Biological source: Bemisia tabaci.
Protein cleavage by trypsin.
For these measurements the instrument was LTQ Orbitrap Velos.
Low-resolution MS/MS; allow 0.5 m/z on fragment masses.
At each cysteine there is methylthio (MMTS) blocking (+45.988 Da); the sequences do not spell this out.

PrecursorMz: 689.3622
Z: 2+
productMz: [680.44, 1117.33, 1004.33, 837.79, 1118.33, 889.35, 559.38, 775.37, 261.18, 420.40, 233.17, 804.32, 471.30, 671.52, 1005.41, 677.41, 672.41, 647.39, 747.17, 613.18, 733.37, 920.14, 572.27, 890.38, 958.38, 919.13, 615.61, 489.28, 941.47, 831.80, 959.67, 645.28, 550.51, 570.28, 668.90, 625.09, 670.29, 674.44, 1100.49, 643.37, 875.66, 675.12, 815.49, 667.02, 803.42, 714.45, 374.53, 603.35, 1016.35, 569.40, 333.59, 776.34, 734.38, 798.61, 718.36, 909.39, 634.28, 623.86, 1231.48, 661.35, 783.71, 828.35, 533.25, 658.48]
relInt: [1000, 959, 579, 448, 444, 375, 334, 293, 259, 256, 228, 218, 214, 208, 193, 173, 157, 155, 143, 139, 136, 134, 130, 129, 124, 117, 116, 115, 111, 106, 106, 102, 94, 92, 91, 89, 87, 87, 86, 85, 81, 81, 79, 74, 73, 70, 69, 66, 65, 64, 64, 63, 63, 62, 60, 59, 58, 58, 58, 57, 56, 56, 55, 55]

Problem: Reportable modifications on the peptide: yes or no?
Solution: Negative.

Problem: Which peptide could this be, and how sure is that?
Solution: FLIDNGANLSWK (very high)

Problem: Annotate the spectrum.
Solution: 420.40 -> y3; 533.25 -> y4; 647.39 -> y5; 718.36 -> y6; 775.37 -> y7; 889.35 -> y8; 1004.33 -> y9; 1117.33 -> y10; 559.38 -> y10 2+; 261.18 -> b2; 489.28 -> b4; 603.35 -> b5; 958.38 -> b9; 1231.48 -> b11; 1100.49 -> y10-NH3; 471.30 -> b4-H2O; 643.37 -> b6-NH3; 714.45 -> b7-NH3; 828.35 -> b8-NH3; 941.47 -> b9-NH3; 233.17 -> a2; 680.44 -> precursor-H2O 2+; 776.34 -> y7 13C; 890.38 -> y8 13C; 1005.41 -> y9 13C; 1118.33 -> y10 13C

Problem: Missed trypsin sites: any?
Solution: None were missed.

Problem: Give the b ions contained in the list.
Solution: b2, b4, b5, b9 and b11.

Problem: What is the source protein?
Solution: Myotrophin (BEMITA_LOCUS2725, A0A9P0A329), residues 91 to 102.